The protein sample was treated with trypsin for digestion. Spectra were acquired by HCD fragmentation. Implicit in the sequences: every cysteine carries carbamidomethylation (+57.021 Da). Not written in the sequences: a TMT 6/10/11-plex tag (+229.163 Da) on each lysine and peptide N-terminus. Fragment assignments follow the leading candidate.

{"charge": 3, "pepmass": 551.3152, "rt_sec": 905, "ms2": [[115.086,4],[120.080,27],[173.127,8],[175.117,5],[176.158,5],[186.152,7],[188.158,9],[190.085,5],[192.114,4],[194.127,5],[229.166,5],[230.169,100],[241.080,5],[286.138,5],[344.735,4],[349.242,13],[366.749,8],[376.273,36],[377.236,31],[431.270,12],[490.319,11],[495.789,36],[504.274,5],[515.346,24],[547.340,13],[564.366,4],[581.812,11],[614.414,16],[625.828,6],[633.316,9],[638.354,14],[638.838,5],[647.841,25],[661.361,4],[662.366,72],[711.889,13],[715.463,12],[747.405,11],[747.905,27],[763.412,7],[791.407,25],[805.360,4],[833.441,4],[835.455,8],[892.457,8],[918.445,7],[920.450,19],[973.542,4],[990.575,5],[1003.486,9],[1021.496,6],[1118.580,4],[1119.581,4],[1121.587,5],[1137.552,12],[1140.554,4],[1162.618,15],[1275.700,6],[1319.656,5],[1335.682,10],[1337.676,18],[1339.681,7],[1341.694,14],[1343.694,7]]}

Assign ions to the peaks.
376.273 y1; 366.749 y4²⁺; 431.270 y5²⁺; 990.575 y6; 495.789 y6²⁺; 1162.618 y8; 581.812 y8²⁺; 1275.700 y9; 638.354 y9²⁺; 377.236 b1; 490.319 b2; 547.340 b3; 662.366 b4; 791.407 b5; 920.450 b6; 1021.496 b7; 638.838 b9²⁺; 515.346 y2-NH3; 614.414 y3-NH3; 715.463 y4-NH3; 973.542 y6-NH3; 1003.486 b7-H2O; 349.242 a1; 763.412 a5; 892.457 a6; 286.138 int LGD; 120.080 imm F; 230.169 intact tag

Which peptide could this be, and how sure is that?
- FLGDEETVRK: 0.99